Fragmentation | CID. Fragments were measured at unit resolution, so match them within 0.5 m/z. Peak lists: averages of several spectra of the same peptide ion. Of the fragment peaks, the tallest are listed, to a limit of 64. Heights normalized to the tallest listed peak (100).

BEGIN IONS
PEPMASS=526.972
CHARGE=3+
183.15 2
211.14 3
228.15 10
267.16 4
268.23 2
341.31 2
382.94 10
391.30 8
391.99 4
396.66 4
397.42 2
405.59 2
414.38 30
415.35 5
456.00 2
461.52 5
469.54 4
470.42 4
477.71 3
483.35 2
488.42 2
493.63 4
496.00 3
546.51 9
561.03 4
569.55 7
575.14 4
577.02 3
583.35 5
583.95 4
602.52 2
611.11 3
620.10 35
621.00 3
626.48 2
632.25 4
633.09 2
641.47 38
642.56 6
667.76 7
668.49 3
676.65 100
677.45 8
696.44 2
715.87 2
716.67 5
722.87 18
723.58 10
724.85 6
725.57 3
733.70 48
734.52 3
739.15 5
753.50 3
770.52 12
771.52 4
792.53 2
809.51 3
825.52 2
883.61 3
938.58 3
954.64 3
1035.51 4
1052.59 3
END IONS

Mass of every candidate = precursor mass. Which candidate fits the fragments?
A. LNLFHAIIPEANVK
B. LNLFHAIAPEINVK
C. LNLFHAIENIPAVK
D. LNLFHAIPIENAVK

Answer: C
Matched ions (b and y): 18 for A, 17 for B, 23 for C and 18 for D.

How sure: confident
Labelled peaks: 211.14 b2-NH3 | 228.15 b2 | 341.31 b3 | 414.38 y4 | 415.35 y4+i | 488.42 b4 | 546.51 y10^2 | 583.35 b10^2 | 620.10 y11^2 | 641.47 y6 | 642.56 y6+i | 676.65 y12^2 | 696.44 b6 | 733.70 y13^2 | 770.52 y7 | 771.52 y7+i | 809.51 b7 | 883.61 y8 | 938.58 b8 | 954.64 y9 | 1052.59 b9